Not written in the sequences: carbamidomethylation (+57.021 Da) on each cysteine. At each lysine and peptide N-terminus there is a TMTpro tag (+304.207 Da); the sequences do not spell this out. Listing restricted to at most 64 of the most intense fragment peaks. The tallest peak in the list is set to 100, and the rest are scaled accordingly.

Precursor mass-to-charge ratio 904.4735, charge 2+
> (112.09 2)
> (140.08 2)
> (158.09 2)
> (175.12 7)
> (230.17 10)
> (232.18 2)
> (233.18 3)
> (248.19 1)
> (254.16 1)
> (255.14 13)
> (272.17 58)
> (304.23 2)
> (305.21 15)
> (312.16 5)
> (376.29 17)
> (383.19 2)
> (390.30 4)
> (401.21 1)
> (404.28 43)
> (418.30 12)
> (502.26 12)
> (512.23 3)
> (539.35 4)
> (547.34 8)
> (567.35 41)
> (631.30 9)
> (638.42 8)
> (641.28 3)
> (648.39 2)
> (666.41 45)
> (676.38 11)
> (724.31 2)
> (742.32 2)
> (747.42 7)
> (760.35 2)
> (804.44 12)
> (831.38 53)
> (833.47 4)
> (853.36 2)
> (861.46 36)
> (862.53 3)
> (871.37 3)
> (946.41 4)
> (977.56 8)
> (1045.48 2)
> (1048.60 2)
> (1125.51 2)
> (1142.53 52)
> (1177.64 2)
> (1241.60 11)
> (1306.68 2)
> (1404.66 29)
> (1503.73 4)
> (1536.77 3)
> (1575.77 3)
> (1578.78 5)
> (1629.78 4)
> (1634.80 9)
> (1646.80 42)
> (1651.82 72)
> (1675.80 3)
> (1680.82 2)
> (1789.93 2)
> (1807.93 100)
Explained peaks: 175.12 y1; 272.17 y2; 401.21 y3; 502.26 y4; 631.30 y5; 760.35 y6; 831.38 y7; 946.41 y8; 1045.48 y9; 1142.53 y10; 1241.60 y11; 1404.66 y12; 404.28 b1; 567.35 b2; 666.41 b3; 862.53 b5; 977.56 b6; 1048.60 b7; 1177.64 b8; 1306.68 b9; 1536.77 b11; 158.09 y1-NH3; 254.16 y2-H2O; 255.14 y2-NH3; 1125.51 y10-NH3; 376.29 a1; 539.35 a2; 638.42 a3; 1807.93 precursor; 312.16 internal PVD; 383.19 internal PVDA; 512.23 internal PVDAE; 641.28 internal PVDAEE; 112.09 imm. R-NH3; 305.21 tag ion
Proposed peptides:
#1 VYVPVDAEETEPR (confidence 99%)
Chemical formula: C74[13C]7H127N17[15N]2O27; Matched intensity: 68%; Bonds covered: 12 of 12; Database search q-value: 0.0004; Protein: Protein FAM172A (LOC103056025, A0A9F2R6Q7); Organism: Python bivittatus; Measured neutral mass: 1806.932 Da; Order taken from the database: none

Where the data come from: organism=Python bivittatus. Experimental condition: material: heart ventricle tissue; mixed: pooled feeding timepoints (TMT multiplex). Enzymatic digestion was performed using trypsin. MS instrument: Q Exactive HF-X. Charge deconvolution was applied to those fragments whose charge was readable.